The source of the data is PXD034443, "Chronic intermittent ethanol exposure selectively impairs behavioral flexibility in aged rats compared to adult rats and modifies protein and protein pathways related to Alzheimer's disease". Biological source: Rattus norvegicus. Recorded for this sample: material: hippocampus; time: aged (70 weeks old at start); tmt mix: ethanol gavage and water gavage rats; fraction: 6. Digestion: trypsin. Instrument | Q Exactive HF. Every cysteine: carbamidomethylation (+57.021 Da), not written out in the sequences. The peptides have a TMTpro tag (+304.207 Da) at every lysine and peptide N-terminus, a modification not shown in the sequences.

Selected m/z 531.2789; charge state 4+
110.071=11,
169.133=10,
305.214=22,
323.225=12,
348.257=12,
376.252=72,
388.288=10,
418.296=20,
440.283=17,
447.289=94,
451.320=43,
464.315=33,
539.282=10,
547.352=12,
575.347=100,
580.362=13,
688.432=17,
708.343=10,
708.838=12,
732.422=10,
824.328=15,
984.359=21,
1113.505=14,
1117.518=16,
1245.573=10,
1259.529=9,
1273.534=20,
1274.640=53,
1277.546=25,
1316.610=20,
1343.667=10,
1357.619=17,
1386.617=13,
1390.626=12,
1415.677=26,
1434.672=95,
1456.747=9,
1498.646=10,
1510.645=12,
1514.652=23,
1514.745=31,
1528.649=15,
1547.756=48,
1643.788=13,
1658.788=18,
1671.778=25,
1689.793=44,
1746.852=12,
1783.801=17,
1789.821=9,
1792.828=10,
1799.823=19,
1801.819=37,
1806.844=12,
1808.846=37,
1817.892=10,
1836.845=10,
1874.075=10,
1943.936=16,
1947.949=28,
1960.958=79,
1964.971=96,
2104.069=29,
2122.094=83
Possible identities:
  AAQLCGAGMAAVVEK, carrying a calcium ion in place of two protons (+37.947 Da) at an undetermined site - 40%
Precursor neutral mass: 2121.086 Da
Identified fragments:
451.320: y1
1274.640: y10
1434.672: y11
1547.756: y12
1746.852: y14
376.252: b1
447.289: b2
575.347: b3
688.432: b4
1671.778: b14
708.838: y11-H2O++
1658.788: y13-NH3
348.257: a1
547.352: a3
1643.788: a14
2122.094: parent
305.214: whole tag